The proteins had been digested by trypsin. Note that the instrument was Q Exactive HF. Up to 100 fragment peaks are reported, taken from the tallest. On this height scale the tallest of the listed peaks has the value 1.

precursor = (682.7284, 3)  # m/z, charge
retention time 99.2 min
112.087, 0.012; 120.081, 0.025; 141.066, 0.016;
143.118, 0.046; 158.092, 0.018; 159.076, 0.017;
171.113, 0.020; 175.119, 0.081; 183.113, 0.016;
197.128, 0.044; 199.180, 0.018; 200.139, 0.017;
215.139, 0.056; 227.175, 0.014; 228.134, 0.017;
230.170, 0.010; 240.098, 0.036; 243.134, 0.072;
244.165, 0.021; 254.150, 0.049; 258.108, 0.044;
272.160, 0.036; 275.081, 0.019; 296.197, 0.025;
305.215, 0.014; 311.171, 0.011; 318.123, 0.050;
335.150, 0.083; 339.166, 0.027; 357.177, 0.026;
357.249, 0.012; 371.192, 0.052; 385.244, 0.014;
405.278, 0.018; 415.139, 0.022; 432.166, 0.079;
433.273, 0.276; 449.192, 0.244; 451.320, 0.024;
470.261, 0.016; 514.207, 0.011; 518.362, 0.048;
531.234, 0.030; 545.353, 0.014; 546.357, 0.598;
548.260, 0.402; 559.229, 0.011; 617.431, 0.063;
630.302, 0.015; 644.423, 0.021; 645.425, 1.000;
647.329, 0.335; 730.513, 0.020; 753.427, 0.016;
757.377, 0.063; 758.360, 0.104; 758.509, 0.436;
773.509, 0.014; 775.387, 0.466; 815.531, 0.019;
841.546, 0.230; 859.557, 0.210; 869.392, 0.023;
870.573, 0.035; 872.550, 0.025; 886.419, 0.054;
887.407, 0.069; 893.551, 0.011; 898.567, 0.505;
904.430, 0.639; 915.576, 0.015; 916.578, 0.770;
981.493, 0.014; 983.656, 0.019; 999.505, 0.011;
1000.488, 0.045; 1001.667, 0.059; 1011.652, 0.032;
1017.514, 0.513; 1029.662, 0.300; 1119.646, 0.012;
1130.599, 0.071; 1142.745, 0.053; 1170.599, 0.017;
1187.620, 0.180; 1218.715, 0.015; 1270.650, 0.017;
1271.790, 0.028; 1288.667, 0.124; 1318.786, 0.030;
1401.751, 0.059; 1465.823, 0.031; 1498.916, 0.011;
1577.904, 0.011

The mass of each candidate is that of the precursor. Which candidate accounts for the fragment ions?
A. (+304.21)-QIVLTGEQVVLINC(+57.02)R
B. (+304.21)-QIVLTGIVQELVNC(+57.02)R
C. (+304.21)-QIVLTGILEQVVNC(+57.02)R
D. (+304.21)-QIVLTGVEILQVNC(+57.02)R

Option C.

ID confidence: 0.99
Peak assignments: 175.119 [y1], 335.150 [y2], 449.192 [y3], 548.260 [y4], 647.329 [y5], 775.387 [y6], 904.430 [y7], 1017.514 [y8], 1130.599 [y9], 1187.620 [y10], 1288.667 [y11], 1401.751 [y12], 433.273 [b1], 546.357 [b2], 645.425 [b3], 758.509 [b4], 859.557 [b5], 916.578 [b6], 1029.662 [b7], 1142.745 [b8], 1271.790 [b9], 1498.916 [b11], 158.092 [y1-NH3], 318.123 [y2-NH3], 432.166 [y3-NH3], 531.234 [y4-NH3], 630.302 [y5-NH3], 758.360 [y6-NH3], 886.419 [y7-H2O], 887.407 [y7-NH3], 999.505 [y8-H2O], 1000.488 [y8-NH3], 1170.599 [y10-NH3], 1270.650 [y11-H2O], 841.546 [b5-H2O], 898.567 [b6-H2O], 1011.652 [b7-H2O], 405.278 [a1], 518.362 [a2], 617.431 [a3], 730.513 [a4], 1001.667 [a7], 141.066 [int. TG-H2O], 143.118 [int. GI-CO], 159.076 [int. TG], 171.113 [int. GI], 197.128 [int. LT-H2O], 199.180 [int. IL-CO], 200.139 [int. QV-CO], 215.139 [int. LT], 227.175 [int. IL], 228.134 [int. QV], 240.098 [int. EQ-H2O], 243.134 [int. LE], 254.150 [int. LTG-H2O], 258.108 [int. EQ], 272.160 [int. LTG], 275.081 [int. NC(+57.02)], 339.166 [int. EQV-H2O], 357.177 [int. EQV], 371.192 [int. LEQ], 385.244 [int. LTGI], 470.261 [int. LEQV], 112.087 [imm(R-NH3)], 305.215 [tag ion]